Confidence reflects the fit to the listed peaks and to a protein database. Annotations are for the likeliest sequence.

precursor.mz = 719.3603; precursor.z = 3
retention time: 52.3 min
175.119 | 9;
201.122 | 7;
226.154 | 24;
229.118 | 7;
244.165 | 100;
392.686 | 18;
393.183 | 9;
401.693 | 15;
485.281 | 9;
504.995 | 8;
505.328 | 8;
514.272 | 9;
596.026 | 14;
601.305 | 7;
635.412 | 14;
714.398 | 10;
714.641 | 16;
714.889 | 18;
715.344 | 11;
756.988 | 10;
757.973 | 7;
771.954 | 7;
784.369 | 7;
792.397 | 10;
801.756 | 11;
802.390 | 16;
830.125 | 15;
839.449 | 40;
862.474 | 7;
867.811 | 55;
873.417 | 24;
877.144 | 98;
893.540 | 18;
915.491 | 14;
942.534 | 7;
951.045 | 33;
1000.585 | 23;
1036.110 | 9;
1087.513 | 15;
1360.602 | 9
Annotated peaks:
m/z 792.397: y(13)++
Best hit: AMKELAEEEPHLVEQFQK, toss-up, 60%; another sequence or form, toss-up, 40%
Neutral mass: 2155.059 Da

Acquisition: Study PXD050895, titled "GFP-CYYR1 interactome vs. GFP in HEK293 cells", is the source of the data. The biological material was derived from Homo sapiens. Conditions of this sample: strain: HEK293; material: cell lysate; extract: GFP-Trap affinity pull-down. The digestion used trypsin. The mass spectrometer used was Q Exactive HF-X, with HCD as the fragmentation method.